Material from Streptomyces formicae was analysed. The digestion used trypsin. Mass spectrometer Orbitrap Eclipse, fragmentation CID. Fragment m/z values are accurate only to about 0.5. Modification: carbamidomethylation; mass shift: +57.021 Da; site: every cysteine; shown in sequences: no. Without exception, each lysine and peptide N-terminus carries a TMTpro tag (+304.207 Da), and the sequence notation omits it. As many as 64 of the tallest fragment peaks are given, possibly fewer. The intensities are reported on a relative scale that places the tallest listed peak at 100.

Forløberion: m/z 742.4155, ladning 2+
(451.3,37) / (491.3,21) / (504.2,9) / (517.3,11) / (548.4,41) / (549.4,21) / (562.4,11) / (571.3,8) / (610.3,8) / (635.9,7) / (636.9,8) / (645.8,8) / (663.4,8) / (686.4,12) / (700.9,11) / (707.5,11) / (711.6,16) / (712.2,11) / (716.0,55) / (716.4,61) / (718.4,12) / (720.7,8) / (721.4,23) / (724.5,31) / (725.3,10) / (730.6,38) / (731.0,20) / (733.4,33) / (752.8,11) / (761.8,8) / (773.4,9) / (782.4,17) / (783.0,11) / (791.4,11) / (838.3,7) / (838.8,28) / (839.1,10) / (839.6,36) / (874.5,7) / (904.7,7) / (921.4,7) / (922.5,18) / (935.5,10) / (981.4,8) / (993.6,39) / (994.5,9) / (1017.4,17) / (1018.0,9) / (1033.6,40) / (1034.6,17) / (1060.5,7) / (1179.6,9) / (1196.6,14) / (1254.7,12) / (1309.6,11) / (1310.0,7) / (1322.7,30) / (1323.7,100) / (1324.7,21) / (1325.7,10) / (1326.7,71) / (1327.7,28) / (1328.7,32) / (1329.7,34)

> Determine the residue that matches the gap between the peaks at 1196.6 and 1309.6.
The peaks are 113.0 apart, matching leucine or isoleucine (L/I) with residue mass 113.1.

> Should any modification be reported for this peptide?
None to report.

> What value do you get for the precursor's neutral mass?
Neutral mass = 2 × (m/z − 1.00728) = 1482.816 Da.

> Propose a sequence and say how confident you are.
1. WATQLEYLR (confidence 99%)

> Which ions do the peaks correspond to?
y3 (451.3) | b1 (491.3) | b2 (562.4) | b3 (663.4) | precursor-H2O(2+) (733.4) | b4-H2O (773.4) | b4 (791.4) | b5 (904.7) | y7 (922.5) | y8 (993.6) | y8 M+1 (994.5) | b6 (1033.6) | b6 M+1 (1034.6) | b7-NH3 (1179.6) | b7 (1196.6) | b8 (1309.6)

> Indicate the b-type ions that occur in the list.
b1, b2, b3, b4, b5, b6, b7 and b8.